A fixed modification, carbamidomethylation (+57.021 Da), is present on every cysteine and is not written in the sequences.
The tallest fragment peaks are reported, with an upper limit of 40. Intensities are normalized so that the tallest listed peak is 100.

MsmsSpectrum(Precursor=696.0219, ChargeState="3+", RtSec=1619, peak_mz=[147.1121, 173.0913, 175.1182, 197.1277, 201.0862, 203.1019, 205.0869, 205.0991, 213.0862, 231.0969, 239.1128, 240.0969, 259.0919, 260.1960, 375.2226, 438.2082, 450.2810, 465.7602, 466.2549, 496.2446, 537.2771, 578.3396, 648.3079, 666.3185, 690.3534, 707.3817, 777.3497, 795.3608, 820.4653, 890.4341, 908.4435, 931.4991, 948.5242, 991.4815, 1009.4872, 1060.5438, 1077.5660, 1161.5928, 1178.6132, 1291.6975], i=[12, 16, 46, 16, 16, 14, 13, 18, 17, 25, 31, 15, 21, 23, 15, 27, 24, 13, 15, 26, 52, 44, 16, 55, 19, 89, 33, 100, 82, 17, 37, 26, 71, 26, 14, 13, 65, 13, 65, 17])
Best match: HTQAVEELTEQLEQFKR
Estimated confidence: confident, 99%
Close rivals: none
Mods: none
Elemental formula: C90H144N26O31
Share of listed intensity explained: 87%
Bonds covered: 13 of 16
From protein: Myosin-11 (Myh11, O08638)
Residues: 1201-1217
Protein's organism: Mus musculus
Measured neutral mass: 2085.044 Da
Residues the ladder does not order: H1-T2, Q3-A4, F15-K16
Ion assignments:
| m/z | ion |
|---|---|
| 175.1182 | y1 |
| 203.1019 | TE-CO internal |
| 213.0862 | TE-H2O internal |
| 231.0969 | TE internal |
| 239.1128 | b2 |
| 259.0919 | EE internal |
| 438.2082 | b4 |
| 450.2810 | y3 |
| 465.7602 | y7-H2O(2+) |
| 466.2549 | y7-NH3(2+) |
| 496.2446 | b9-H2O(2+) |
| 537.2771 | b5 |
| 578.3396 | y4 |
| 648.3079 | b6-H2O |
| 666.3185 | b6 |
| 707.3817 | y5 |
| 777.3497 | b7-H2O |
| 795.3608 | b7 |
| 820.4653 | y6 |
| 890.4341 | b8-H2O |
| 908.4435 | b8 |
| 931.4991 | y7-NH3 |
| 948.5242 | y7 |
| 991.4815 | b9-H2O |
| 1009.4872 | b9 |
| 1060.5438 | y8-NH3 |
| 1077.5660 | y8 |
| 1161.5928 | y9-NH3 |
| 1178.6132 | y9 |
| 1291.6975 | y10 |

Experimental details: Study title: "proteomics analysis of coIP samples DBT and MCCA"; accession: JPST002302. The biological material was derived from Mus musculus. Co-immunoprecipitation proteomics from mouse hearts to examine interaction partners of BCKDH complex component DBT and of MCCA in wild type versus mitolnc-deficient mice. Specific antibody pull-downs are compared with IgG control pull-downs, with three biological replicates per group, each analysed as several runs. Recorded for this sample: genotype: wild type; treatment: anti-MCCA antibody pull-down. The digestion used trypsin. Instrument and fragmentation method: Q Exactive, HCD.